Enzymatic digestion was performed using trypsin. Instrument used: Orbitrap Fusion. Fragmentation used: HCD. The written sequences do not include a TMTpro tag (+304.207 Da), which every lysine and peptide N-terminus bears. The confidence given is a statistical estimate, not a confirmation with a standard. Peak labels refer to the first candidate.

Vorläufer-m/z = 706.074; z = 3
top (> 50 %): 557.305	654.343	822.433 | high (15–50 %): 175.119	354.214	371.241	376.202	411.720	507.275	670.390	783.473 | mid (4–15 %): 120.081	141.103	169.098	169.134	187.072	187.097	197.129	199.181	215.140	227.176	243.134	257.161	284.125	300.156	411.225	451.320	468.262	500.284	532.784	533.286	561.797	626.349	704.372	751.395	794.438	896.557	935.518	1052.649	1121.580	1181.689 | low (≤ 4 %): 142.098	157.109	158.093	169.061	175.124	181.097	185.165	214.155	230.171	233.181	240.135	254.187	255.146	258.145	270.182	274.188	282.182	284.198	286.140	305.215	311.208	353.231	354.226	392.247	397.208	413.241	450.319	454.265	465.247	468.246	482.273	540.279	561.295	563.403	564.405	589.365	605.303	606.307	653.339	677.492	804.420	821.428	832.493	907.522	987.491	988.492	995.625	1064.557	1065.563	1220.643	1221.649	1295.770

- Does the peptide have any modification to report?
  No, nothing to report.

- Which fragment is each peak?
  120.081 (imm. F), 141.103 (internal-PA-CO), 157.109 (y1-H2O), 158.093 (y1-NH3), 169.061 (internal-EG-H2O), 169.098 (internal-PA), 169.134 (internal-PV-CO), 175.119 (y1), 187.072 (internal-EG), 197.129 (internal-PV), 199.181 (internal-LL-CO), 215.140 (internal-IE-CO), 227.176 (internal-LL), 243.134 (internal-IE), 257.161 (y2-NH3), 270.182 (internal-GVL), 274.188 (y2), 282.182 (internal-PAI), 284.125 (internal-GEP), 284.198 (internal-LLG), 286.140 (internal-EGV), 300.156 (internal-IEG), 305.215 (cleaved tag), 353.231 (y3-H2O), 354.214 (y3-NH3), 371.241 (y3), 392.247 (b1), 397.208 (internal-LGEP), 411.225 (internal-PAIE), 413.241 (internal-LLGE), 468.246 (internal-PAIEG), 482.273 (y4-H2O), 500.284 (y4), 507.275 (b2), 540.279 (y5-NH3), 557.305 (y5), 626.349 (a3), 654.343 (b3), 670.390 (y6), 751.395 (b4), 783.473 (y7), 794.438 (a5), 804.420 (b5-H2O), 822.433 (b5), 896.557 (y8), 907.522 (a6), 935.518 (b6), 995.625 (y9), 1052.649 (y10), 1064.557 (b7), 1065.563 (b7 M+1), 1121.580 (b8), 1181.689 (y11), 1220.643 (b9), 1221.649 (b9 M+1)

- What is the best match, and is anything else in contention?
  SDFPAIEGVLLLGEPVR
Probability correct: 99%

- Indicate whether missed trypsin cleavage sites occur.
  Missed cleavages: none.

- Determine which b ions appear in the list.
  b1, b2, b3, b4, b5, b6, b7, b8 and b9.

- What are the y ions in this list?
  y1, y2, y3, y4, y5, y6, y7, y8, y9, y10 and y11.

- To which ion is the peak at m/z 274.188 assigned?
  The ion observed at m/z 274.188 is y2. It represents the last 2 residues (VR), charge 1+.